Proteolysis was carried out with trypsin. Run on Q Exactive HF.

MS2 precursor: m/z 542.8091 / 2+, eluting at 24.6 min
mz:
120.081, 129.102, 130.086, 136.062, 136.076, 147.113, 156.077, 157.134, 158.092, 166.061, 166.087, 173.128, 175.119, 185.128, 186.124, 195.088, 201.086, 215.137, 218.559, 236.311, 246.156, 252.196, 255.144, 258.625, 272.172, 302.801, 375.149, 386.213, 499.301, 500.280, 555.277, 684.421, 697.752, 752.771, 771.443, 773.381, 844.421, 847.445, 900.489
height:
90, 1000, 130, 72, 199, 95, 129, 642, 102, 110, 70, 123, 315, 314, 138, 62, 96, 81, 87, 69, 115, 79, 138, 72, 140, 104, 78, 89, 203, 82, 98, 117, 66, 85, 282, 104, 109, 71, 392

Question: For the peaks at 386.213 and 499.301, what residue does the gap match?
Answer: A gap of 113.088 fits leucine or isoleucine (L/I), residue mass 113.084.

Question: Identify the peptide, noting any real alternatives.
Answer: AIESGKINPR, probability 99%

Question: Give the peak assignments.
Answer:
157.134: a2
158.092: y1-NH3
175.119: y1
185.128: b2
186.124: GK internal
255.144: y2-NH3
272.172: y2
386.213: y3
499.301: y4
684.421: y6
771.443: y7
900.489: y8